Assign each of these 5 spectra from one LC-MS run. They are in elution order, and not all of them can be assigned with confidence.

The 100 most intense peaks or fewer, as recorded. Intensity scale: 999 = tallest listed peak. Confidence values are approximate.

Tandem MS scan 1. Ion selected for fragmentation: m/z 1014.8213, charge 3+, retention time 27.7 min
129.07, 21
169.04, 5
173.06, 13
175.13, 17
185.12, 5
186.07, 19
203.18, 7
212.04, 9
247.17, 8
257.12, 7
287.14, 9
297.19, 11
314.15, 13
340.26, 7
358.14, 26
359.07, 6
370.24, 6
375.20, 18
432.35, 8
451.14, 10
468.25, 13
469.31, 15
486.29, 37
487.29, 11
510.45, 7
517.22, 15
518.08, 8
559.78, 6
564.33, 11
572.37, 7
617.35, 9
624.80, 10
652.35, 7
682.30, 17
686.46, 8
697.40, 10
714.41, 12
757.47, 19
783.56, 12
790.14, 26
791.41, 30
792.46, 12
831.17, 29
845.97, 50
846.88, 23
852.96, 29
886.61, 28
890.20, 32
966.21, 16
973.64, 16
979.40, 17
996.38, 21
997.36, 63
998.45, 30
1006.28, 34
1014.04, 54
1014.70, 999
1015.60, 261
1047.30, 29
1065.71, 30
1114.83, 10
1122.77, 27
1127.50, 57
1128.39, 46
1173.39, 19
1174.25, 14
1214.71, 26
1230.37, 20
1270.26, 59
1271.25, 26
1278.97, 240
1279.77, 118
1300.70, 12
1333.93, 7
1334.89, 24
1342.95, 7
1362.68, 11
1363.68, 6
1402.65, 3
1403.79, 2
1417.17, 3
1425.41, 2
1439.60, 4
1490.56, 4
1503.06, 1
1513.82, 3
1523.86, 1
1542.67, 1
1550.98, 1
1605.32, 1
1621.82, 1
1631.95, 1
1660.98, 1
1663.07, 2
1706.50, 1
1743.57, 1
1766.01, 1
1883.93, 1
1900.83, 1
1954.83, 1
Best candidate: ATGQQPNTNGGQNLGLQNTEQVCAGQKER as its M+1 isotope (65%); ATGQQPNTN(+0.98)GGQNLGLQNTEQVCAGQKER (25%)
Fragment ions for the first candidate: 173.06 b2, 175.13 y1, 212.04 b3-H2O, 287.14 y2-NH3, 340.26 b4-H2O, 358.14 b4, 359.07 b4 M+1, 432.35 y3, 468.25 b5-H2O, 469.31 b5-NH3, 486.29 b5, 487.29 b5 M+1, 617.35 y5, 624.80 y11^2, 697.40 b7, 791.41 y7, 792.46 y7 M+1, 831.17 y15^2, 852.96 y24^3, 1065.71 y20^2, 1122.77 y21^2, 1173.39 y22^2, 1230.37 y23^2, 1278.97 y24^2, 1342.95 y25^2, 1362.68 y12, 1363.68 y12 M+1

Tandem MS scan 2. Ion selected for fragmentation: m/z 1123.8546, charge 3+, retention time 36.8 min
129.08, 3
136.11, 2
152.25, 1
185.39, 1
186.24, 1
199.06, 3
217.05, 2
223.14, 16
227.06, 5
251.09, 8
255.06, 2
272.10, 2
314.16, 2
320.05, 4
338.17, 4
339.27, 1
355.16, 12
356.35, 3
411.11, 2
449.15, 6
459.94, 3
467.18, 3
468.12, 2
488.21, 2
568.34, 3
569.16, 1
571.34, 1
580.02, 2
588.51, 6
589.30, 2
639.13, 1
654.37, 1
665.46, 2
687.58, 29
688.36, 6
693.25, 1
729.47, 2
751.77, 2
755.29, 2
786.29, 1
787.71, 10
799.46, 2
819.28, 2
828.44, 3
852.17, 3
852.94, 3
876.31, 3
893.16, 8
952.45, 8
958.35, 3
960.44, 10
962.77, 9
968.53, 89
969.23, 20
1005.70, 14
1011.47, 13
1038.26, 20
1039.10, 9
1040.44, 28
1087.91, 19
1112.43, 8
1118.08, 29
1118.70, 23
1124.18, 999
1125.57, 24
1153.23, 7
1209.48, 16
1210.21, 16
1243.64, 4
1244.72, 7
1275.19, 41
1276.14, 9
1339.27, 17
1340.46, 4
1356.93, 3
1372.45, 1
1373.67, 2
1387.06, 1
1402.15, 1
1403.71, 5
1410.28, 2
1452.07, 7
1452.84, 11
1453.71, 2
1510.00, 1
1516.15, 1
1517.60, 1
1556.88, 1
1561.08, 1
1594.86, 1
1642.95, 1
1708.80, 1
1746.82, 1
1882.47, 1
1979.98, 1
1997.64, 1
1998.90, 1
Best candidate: unknown

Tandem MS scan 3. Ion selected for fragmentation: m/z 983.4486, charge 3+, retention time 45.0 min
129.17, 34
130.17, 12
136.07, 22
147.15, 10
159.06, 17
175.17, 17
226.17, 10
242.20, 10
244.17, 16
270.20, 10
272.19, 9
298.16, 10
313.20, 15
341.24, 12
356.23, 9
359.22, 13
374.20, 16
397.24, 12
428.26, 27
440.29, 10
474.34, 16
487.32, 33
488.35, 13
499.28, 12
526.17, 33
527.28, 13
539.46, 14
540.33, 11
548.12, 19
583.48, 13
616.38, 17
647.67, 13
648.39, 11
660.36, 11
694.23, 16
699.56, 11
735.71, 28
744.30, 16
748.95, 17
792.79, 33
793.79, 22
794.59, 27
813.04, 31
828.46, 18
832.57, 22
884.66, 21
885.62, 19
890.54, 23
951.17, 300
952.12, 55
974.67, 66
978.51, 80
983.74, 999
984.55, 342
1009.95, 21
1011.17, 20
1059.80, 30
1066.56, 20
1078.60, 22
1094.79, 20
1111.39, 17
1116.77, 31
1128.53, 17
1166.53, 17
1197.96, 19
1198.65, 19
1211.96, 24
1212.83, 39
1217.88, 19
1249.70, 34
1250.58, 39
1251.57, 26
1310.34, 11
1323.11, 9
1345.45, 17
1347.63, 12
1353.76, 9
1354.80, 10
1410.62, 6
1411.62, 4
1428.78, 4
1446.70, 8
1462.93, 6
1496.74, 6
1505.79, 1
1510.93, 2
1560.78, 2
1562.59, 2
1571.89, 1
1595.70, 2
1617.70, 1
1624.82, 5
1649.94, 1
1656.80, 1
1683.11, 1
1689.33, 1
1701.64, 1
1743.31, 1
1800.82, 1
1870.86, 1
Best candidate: RS(+79.97)SDPALTGLSTSVSDNNFSSEEPSRK (65%); RSS(+79.97)DPALTGLSTSVSDNNFSSEEPSRK (30%)
Fragment ions for the first candidate: 147.15 y1, 226.17 b2-H3PO4, 244.17 y4^2, 313.20 b3-H3PO4, 428.26 b4-H3PO4, 487.32 y4, 488.35 y4 M+1, 526.17 b4, 527.28 b4 M+1, 583.48 b11^2, 616.38 y5, 694.23 b6, 748.95 y13^2, 832.57 y7, 890.54 b8-H2O, 951.17 parent-H3PO4^3, 1009.95 b20-H3PO4^2, 1066.56 y9, 1078.60 b10, 1211.96 y23^2, 1249.70 b12-NH3, 1347.63 y26-H3PO4^2, 1353.76 b13, 1354.80 b14-H3PO4, 1496.74 y13, 1595.70 y14, 1870.86 y17

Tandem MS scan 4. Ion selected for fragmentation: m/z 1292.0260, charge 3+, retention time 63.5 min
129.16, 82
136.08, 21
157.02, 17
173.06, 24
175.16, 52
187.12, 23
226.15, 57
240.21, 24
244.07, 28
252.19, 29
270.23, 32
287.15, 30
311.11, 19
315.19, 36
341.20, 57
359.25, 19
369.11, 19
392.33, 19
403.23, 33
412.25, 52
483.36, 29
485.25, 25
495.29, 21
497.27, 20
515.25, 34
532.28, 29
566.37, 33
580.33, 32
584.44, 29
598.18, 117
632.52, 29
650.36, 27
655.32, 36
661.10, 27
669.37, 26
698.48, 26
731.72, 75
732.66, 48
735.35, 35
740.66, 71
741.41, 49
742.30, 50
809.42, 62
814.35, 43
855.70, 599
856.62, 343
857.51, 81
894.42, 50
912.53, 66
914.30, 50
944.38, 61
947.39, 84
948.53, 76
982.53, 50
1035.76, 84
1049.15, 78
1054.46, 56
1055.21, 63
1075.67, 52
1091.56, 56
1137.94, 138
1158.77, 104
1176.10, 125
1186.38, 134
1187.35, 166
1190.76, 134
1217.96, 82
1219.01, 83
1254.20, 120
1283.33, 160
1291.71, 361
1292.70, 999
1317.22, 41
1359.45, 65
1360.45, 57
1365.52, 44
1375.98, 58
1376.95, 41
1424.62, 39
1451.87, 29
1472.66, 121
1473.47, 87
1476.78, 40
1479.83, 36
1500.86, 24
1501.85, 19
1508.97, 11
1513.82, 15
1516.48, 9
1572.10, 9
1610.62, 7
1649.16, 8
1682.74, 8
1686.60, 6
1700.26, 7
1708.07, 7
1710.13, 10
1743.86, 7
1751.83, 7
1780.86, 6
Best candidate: ATAAPTAASSTPPPEGATPQPGVHN(+0.98)LPVPTLFGTVKPAPK (60%); ATAAPTAASSTPPPEGATPQPGVHNLPVPTLFGTVKPAPK as its M+1 isotope (15%)
Fragment ions for the first candidate: 129.16 y1-H2O, 173.06 b2, 287.15 a4, 485.25 a6, 495.29 b6-H2O, 566.37 b7-H2O, 584.44 b7, 655.32 b8, 740.66 y7, 742.30 b9, 912.53 b11-H2O, 944.38 y9, 982.53 y29^3, 1035.76 y20^2, 1158.77 y11, 1187.35 y36^3 or b37^3, 1375.98 y27^2, 1451.87 y14, 1472.66 y29^2

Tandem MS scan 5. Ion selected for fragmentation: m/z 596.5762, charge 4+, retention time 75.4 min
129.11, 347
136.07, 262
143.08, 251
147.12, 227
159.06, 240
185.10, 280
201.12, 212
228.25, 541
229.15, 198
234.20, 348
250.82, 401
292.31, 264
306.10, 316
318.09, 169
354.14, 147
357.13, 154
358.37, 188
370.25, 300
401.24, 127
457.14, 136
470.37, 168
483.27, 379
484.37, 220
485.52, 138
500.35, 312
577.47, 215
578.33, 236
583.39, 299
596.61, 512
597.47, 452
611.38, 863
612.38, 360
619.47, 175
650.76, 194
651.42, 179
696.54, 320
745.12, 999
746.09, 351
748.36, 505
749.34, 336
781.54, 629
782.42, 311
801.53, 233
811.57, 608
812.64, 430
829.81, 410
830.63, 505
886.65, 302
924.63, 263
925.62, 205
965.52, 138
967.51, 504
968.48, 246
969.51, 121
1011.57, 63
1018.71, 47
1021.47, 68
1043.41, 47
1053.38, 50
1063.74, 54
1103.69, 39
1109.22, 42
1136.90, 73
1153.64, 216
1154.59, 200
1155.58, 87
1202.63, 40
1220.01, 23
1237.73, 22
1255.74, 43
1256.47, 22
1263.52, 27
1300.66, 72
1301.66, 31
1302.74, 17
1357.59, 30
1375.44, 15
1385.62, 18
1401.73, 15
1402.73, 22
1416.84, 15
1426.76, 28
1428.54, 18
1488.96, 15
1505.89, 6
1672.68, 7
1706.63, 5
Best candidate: VRNLQLGISTFWSLEKFESK as its M+1 isotope (99%)
Fragment ions: 147.12 y1, 159.06 immonium W, 228.25 a2, 234.20 y2, 306.10 b5^2, 370.25 b3, 483.27 b4, 577.47 y9^2, 583.39 a5, 611.38 b5, 612.38 b5 M+1, 650.76 y10^2, 745.12 y12^2, 781.54 b7, 782.42 b7 M+1, 801.53 y13^2, 829.81 y14^2, 886.65 y15^2, 967.51 y8, 968.48 y8 M+1, 1153.64 y9, 1154.59 y9 M+1, 1300.66 y10, 1301.66 y10 M+1, 1401.73 y11

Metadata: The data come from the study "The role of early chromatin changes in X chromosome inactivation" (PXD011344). Species sampled: Mus musculus. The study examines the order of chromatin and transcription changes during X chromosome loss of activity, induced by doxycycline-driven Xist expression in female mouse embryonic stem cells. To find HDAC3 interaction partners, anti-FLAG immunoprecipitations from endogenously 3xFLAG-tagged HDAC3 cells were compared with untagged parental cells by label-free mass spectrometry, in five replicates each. Conditions of this sample: strain: TX1072 female embryonic stem cell line or derived clone; material: embryonic stem cell nuclear extract; extract: anti-FLAG immunoprecipitation, on-bead digest. The digesting enzyme was trypsin. Fragment spectra were generated by HCD and measured on Orbitrap Fusion. Fragment tolerance: 0.5 m/z.